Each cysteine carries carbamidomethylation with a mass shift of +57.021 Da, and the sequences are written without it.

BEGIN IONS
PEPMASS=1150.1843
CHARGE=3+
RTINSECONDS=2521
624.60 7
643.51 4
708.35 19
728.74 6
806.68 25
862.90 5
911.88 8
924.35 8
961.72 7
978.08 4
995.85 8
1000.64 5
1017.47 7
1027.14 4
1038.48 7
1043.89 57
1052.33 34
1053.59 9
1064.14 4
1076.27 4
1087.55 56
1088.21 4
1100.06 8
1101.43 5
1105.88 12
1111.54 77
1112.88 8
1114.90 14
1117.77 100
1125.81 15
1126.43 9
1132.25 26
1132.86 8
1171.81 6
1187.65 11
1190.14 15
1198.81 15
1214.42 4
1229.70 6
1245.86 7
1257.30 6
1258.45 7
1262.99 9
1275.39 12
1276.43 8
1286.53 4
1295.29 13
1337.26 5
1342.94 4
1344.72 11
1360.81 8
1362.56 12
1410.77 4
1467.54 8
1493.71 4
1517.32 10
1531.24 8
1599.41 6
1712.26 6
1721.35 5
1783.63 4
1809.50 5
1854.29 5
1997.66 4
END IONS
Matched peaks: 708.35 y_13²⁺, 806.68 y_15²⁺, 911.88 y_17²⁺, 1017.47 b_19²⁺, 1038.48 y_20-H3PO4²⁺, 1043.89 y_19²⁺, 1052.33 y_10, 1087.55 y_20²⁺, 1117.77 p-H3PO4³⁺, 1187.65 y_22²⁺, 1190.14 b_22-H2O²⁺, 1198.81 b_22²⁺ or b_23-H3PO4²⁺, 1258.45 b_12-NH3, 1275.39 b_12, 1276.43 b_12 M+1, 1286.53 y_24-H2O²⁺, 1295.29 y_24²⁺ or b_24-H2O²⁺, 1360.81 b_25²⁺ or y_26-H3PO4²⁺, 1362.56 b_13, 1517.32 b_28²⁺, 1531.24 y_28²⁺
Ranked matches: {"AQSTNQTQTDSLSPS[Phospho]PNPVS[Phospho]PVPLNNPTSGPR": "85%"}
Modified residues: phosphorylation on S15 and phosphorylation on S20; Theoretical neutral mass: 3447.5345 Da; Intensity explained: 54%; Bonds covered: 9 of 31; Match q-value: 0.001; From protein: Protein boule-like (Boll, Q924M5); Protein's organism: Mus musculus; Observed mass: 3447.531 Da; Residues the ladder does not order: A1-T4, N5-D10, S11-L12, P14-S15, P16-N17, P18-V19, S20-V22, P23-T28, S29-R32

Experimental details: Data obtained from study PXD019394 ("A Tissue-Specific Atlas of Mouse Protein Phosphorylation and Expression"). The specimen is from Mus musculus. Sample conditions: run type: fraction series; material: testis; extract: phosphopeptides, SCX-IMAC enrichment; fraction: 2. The protein sample was treated with trypsin for digestion. The instrument was LTQ Orbitrap, and the fragmentation method was CID. The fragment scans are low resolution (about ±0.5 m/z).